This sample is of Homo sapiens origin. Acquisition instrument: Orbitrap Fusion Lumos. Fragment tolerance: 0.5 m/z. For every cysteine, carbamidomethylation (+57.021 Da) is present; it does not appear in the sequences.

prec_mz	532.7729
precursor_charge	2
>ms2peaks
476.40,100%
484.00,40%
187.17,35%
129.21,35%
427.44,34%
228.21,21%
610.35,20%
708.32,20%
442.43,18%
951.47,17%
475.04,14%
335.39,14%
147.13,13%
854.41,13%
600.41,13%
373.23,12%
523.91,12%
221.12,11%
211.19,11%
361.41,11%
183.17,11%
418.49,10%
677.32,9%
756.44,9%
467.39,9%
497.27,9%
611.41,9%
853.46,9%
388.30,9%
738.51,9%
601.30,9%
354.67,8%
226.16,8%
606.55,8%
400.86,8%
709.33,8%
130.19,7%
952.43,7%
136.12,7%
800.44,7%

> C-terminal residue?
K, that is, lysine.

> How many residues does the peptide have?
Residue count: 10.

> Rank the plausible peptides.
1) IPALDAGVT[+79.9663]K, 0.90
2) IPS[+79.9663]SPDLKK, 0.05

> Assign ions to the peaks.
mz,ion
129.21,y1-H2O
147.13,y1
183.17,a2
211.19,b2
476.40,y9++
484.00,p-H3PO4++
523.91,p-H2O++
610.35,a7
756.44,y8-H3PO4
853.46,y9-H3PO4
854.41,y8
951.47,y9
952.43,y9 iso1